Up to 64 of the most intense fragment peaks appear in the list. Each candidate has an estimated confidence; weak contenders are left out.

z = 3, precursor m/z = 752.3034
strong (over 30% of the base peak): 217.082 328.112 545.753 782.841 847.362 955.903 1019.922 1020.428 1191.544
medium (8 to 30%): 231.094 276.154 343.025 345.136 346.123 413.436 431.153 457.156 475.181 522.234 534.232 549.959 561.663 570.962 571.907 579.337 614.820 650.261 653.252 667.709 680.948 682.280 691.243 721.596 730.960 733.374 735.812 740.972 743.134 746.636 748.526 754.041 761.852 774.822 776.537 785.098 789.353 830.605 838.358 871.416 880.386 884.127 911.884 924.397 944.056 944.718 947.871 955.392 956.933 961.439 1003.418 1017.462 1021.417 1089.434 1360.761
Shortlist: {"SEESEEPM[+15.9949]ETDQNAKEEEK": "confident"}
PTMs: oxidation on M8
Chemical formula: C88H139N23O44S
Monoisotopic mass: 2253.9067 Da
Precursor mass error: -8.1 ppm
Explained intensity: 40%
Cleavages seen: 9 of 18
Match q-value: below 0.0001
Source protein: Heat shock 70 kDa protein 4 (Hspa4, Q61316)
Organism: Mus musculus
Neutral mass: 2253.888 Da
Annotated peaks: y13^2 = 782.841; y14^2 = 847.362; y17^2+i = 1020.428; b2 = 217.082; b3-H2O = 328.112; y10 = 1191.544; y9^2 = 545.753; y17^2 = 1019.922; y14-H2O^2 = 838.358; y16^2 = 955.392; b3 = 346.123; b6 = 691.243; y15^2 = 911.884; y2 = 276.154; internal PM[+15.9949]ET = 475.181; y6 = 733.374; precursor-NH3^3 = 746.636

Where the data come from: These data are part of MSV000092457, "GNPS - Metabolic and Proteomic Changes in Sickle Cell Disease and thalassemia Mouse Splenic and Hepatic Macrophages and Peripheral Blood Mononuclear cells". The origin of the sample is Mus musculus. Recorded for this sample: material: spleen macrophages; health: beta-thalassemia; genotype: Hbbth3/+ (heterozygous beta1/beta2 globin deletion). Proteins were digested with trypsin. Spectra were acquired on timsTOF Pro 2.